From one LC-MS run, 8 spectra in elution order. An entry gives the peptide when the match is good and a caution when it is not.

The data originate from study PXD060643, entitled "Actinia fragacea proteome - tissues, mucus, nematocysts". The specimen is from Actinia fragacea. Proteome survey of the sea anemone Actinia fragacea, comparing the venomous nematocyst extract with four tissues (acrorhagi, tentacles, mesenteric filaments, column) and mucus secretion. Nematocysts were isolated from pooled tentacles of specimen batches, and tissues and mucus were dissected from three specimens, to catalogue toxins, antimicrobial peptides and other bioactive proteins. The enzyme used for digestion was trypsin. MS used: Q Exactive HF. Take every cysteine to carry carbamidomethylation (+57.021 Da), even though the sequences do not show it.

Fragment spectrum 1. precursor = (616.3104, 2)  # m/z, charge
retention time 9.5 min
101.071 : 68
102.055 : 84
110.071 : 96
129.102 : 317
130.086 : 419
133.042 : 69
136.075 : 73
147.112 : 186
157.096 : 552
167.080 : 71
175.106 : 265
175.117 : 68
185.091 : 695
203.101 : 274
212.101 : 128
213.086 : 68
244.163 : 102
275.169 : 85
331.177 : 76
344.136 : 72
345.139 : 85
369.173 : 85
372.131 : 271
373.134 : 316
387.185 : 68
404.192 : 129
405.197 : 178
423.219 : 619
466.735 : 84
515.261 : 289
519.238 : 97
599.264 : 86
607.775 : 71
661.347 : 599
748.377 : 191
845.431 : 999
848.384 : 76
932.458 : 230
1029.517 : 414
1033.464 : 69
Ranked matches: {"TTPSPSPSTTQK": 0.99}
Molecular formula: C51H86N14O21; Calculated monoisotopic mass: 1230.6092 Da; Precursor mass error: -2.4 ppm; Source protein: Sorting nexin-17 (LOC116298806, A0A6P8I5L6)
Matched peaks: 101.071 = imm. Q | 129.102 = y1-H2O | 130.086 = y1-NH3 | 147.112 = y1 | 175.106 = a2 | 185.091 = b2-H2O | 203.101 = b2 | 275.169 = y2 | 331.177 = y6²⁺ | 369.173 = b4-H2O | 387.185 = b4 | 423.219 = y8²⁺ | 466.735 = y9²⁺ | 515.261 = y10²⁺ | 661.347 = y6 | 748.377 = y7 | 845.431 = y8 | 932.458 = y9 | 1029.517 = y10

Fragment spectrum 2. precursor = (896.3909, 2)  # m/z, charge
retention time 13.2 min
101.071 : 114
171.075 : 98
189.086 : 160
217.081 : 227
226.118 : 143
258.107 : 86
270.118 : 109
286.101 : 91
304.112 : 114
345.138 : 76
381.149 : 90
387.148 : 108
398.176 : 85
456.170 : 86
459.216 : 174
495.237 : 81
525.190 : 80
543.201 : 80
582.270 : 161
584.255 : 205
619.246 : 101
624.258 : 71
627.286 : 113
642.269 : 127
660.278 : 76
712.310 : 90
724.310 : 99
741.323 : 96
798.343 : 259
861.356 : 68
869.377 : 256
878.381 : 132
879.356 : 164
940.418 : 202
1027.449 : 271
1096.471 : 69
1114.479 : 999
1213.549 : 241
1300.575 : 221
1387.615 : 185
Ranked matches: {"SESTSSVSSAASESSSSSK": 0.99}
Molecular formula: C67H114N20O37; Calculated monoisotopic mass: 1790.7654 Da; Precursor mass error: +1.0 ppm; Source protein: DNA topoisomerase 2 (LOC116288630, A0A6P8H7T6)
Matched peaks: 189.086 = a2 | 217.081 = b2 | 286.101 = b3-H2O | 304.112 = b3 | 387.148 = b4-H2O | 495.237 = y5 | 582.270 = y6 | 660.278 = b7-H2O | 798.343 = y8 | 869.377 = y9 | 940.418 = y10 | 1027.449 = y11 | 1096.471 = y12-H2O | 1114.479 = y12 | 1213.549 = y13 | 1300.575 = y14 | 1387.615 = y15

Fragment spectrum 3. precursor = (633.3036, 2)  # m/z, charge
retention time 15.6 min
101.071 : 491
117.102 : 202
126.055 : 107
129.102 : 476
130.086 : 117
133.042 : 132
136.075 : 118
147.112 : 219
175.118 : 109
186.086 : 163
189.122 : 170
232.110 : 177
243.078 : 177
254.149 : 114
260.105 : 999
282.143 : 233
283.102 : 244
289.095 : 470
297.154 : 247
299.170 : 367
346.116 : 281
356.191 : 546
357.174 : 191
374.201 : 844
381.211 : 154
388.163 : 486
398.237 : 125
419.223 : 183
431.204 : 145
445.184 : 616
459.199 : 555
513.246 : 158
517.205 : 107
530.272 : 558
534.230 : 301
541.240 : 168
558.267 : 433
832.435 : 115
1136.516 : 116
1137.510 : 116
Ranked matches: {"KDVDQFDEAAK": 0.60}
Matched peaks: 101.071 = imm. Q | 129.102 = y1-H2O | 130.086 = y1-NH3 | 147.112 = y1 | 1137.510 = y10

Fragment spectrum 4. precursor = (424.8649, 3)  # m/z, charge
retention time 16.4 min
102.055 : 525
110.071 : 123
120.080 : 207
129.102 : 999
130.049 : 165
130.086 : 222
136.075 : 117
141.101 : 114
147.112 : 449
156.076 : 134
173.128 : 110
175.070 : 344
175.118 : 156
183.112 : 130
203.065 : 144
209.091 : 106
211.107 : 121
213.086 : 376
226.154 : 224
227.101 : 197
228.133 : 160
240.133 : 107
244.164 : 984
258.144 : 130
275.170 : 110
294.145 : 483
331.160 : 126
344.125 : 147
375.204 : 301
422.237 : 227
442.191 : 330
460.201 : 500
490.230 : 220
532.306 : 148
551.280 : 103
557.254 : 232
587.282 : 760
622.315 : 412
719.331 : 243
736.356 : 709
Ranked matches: {"DSKEPEPDMPK": 0.99}
Molecular formula: C53H85N13O21S; Calculated monoisotopic mass: 1271.5704 Da; Precursor mass error: +2.0 ppm
Matched peaks: 102.055 = imm. E | 129.102 = y1-H2O | 130.086 = y1-NH3 | 147.112 = y1 | 175.070 = a2 | 203.065 = b2 | 209.091 = internal EP-H2O | 213.086 = internal PD | 226.154 = y2-H2O | 227.101 = internal EP | 240.133 = internal KE-H2O | 244.164 = y2 | 258.144 = internal KE | 294.145 = y5²⁺ | 331.160 = b3 | 344.125 = internal PDM | 375.204 = y3 | 442.191 = b4-H2O | 460.201 = b4 | 490.230 = y4 | 557.254 = b5 | 587.282 = y5

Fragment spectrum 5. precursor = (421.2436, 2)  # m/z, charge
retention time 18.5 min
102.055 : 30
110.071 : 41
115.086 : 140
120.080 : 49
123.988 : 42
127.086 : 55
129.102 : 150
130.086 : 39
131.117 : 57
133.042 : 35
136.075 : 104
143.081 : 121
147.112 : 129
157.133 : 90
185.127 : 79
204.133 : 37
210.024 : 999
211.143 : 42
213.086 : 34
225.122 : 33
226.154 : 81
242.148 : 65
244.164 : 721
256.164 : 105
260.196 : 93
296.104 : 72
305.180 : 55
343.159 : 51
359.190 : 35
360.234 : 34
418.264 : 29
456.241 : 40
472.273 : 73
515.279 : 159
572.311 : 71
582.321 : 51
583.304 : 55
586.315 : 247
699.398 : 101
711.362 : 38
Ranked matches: {"AALAGVDPK": 0.99}
Molecular formula: C37H64N10O12; Calculated monoisotopic mass: 840.4705 Da; Precursor mass error: +2.5 ppm; Source protein: Serine/threonine-protein phosphatase (LOC116299393, A0A6P8ID42)
Matched peaks: 115.086 = a2 | 129.102 = y1-H2O | 130.086 = y1-NH3 | 143.081 = b2 | 147.112 = y1 | 157.133 = internal AL-CO | 185.127 = internal AL | 213.086 = internal DP | 226.154 = y2-H2O | 242.148 = internal LAG | 244.164 = y2 | 256.164 = b3 | 343.159 = internal AGVD | 359.190 = y3 | 515.279 = y5 | 586.315 = y6 | 699.398 = y7

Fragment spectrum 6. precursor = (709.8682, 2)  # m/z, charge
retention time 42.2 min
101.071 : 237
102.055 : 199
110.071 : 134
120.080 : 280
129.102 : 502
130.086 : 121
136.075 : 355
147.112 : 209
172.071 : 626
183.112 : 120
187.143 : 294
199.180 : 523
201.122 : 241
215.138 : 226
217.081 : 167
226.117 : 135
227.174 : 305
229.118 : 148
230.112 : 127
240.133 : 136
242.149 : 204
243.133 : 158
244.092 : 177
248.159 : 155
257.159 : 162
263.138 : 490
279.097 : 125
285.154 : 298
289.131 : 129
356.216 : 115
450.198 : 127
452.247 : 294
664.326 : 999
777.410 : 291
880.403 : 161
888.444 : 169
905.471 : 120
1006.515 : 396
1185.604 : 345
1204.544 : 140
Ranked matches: {"GNLQTQLPDGFTK": 0.99}
Molecular formula: C62H99N17O21; Calculated monoisotopic mass: 1417.7201 Da; Precursor mass error: +1.2 ppm; Source protein: Protein phosphatase 1 regulatory subunit 32-like (LOC116292816, A0A6P8HM15)
Matched peaks: 101.071 = imm. Q | 120.080 = imm. F | 129.102 = y1-H2O | 130.086 = y1-NH3 | 147.112 = y1 | 172.071 = b2 | 230.112 = internal QT | 242.149 = internal LQ | 248.159 = y2 | 257.159 = a3 | 285.154 = b3 | 452.247 = y4 | 664.326 = y6 | 777.410 = y7 | 888.444 = y8-NH3 | 905.471 = y8 | 1006.515 = y9

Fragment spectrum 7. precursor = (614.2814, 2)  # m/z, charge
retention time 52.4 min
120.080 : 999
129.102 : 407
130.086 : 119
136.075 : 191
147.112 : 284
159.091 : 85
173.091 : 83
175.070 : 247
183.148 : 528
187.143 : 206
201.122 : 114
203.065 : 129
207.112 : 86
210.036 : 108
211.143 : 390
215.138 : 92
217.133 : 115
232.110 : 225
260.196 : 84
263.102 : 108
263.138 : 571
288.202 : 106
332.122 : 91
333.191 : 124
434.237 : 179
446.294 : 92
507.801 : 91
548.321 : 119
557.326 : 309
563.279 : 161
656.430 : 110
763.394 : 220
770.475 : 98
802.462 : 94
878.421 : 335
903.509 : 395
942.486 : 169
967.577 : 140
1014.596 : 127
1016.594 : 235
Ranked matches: {"DSFDSIETWK": 0.99}
Molecular formula: C55H78N12O20; Calculated monoisotopic mass: 1226.5455 Da; Precursor mass error: +2.2 ppm; Source protein: Ras-related protein Rab-23 (LOC116296373, A0A6P8HV02)
Matched peaks: 120.080 = imm. F | 129.102 = y1-H2O | 130.086 = y1-NH3 | 147.112 = y1 | 159.091 = imm. W | 175.070 = a2 | 203.065 = b2 | 332.122 = b3-H2O | 333.191 = y2 | 434.237 = y3 | 563.279 = y4 | 763.394 = y6 | 878.421 = y7

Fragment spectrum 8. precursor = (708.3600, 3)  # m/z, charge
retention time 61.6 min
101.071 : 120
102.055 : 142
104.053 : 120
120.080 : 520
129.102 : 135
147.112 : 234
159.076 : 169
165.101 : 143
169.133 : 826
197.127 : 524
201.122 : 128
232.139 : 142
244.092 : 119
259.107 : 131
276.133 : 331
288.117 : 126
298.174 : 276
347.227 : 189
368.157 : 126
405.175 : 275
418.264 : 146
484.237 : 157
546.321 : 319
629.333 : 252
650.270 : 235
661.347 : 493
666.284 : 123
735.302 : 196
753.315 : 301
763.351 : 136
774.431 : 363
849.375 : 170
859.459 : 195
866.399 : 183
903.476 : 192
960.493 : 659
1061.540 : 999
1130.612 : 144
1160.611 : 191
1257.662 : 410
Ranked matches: {"FQEFNSLPVTGELDQATVK": 0.99}
Molecular formula: C95H147N23O32; Calculated monoisotopic mass: 2122.0582 Da; Precursor mass error: -0.0 ppm
Matched peaks: 101.071 = imm. Q | 102.055 = imm. E | 120.080 = imm. F | 129.102 = y1-H2O | 147.112 = y1 | 159.076 = internal TG | 169.133 = internal PV-CO | 197.127 = internal PV | 201.122 = y4-NH3²⁺ | 244.092 = internal DQ | 259.107 = b2-NH3 | 276.133 = b2 | 288.117 = internal TGE | 298.174 = internal SLP | 347.227 = y3 | 405.175 = b3 | 418.264 = y4 | 484.237 = internal PVTGE | 546.321 = y5 | 629.333 = y12²⁺ | 661.347 = y6 | 666.284 = b5 | 735.302 = b6-H2O | 753.315 = b6 | 774.431 = y7 | 849.375 = b7-NH3 | 866.399 = b7 | 903.476 = y8 | 960.493 = y9 | 1061.540 = y10 | 1160.611 = y11 | 1257.662 = y12